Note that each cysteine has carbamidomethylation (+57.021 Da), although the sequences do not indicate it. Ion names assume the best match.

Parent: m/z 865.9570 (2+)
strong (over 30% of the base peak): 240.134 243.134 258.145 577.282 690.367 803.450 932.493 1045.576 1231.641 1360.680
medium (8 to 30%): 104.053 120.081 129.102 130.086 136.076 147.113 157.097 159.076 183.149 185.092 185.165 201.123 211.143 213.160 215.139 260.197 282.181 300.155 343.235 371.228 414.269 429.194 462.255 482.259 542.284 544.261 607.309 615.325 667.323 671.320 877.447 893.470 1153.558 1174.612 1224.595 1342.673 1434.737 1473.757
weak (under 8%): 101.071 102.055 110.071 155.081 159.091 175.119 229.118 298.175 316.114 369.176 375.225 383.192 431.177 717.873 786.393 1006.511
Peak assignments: 147.113 -> y1, 260.197 -> y2, 375.225 -> y3, 462.255 -> y4, 577.282 -> y5, 690.367 -> y6, 803.450 -> y7, 932.493 -> y8, 1045.576 -> y9, 1174.612 -> y10, 1231.641 -> y11, 1360.680 -> y12, 1473.757 -> y13, 159.076 -> b2, 258.145 -> b3, 371.228 -> b4, 129.102 -> y1-18, 130.086 -> y1-17, 1342.673 -> y12-18, 240.134 -> b3-18, 482.259 -> b5-18, 343.235 -> a4, 185.165 -> int(VL-28), 201.123 -> int(ID-28), 213.160 -> int(VL), 215.139 -> int(LE-28), 229.118 -> int(ID), 243.134 -> int(LE), 300.155 -> int(LEG), 316.114 -> int(EGE), 431.177 -> int(IDSD), 102.055 -> imm(E)
Suggested sequence: ASVLEGELEIIDSDIK (prob. 99%)
PTMs: none
Chemical formula: C75H127N17O29
Theoretical neutral mass: 1729.8986 Da
Error: +0.5 ppm
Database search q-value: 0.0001
Measured neutral mass: 1729.899 Da

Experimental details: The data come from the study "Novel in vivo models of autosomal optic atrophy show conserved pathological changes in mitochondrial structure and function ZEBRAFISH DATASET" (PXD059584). The sample was sourced from Danio rerio. The digest was prepared with trypsin. The data come from Q Exactive. Fragments with a clear isotope pattern were recalculated as singly charged ions.